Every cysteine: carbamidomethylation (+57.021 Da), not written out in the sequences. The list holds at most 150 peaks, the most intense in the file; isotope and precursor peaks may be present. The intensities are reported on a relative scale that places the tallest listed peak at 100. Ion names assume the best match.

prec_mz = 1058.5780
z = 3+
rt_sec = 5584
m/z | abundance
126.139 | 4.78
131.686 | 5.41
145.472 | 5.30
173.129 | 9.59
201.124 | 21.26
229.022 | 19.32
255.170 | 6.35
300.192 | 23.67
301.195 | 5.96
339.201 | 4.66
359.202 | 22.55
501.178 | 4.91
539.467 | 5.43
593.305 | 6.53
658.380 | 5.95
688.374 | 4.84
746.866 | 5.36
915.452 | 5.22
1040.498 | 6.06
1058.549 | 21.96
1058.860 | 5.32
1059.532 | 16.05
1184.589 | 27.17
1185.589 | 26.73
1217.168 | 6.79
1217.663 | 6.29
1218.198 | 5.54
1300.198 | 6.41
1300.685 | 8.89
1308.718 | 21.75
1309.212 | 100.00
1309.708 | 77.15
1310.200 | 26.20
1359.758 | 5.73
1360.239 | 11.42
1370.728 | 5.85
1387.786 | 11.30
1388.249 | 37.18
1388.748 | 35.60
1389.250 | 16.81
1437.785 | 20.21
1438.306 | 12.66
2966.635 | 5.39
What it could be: unidentified

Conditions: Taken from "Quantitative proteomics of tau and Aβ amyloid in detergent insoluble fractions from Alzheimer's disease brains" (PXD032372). The sample was prepared from Homo sapiens. Sample details: material: frontal cortex; clinical group: Alzheimer's disease. Protease for the digest: trypsin. Mass spectrometer Orbitrap Eclipse, fragmentation HCD.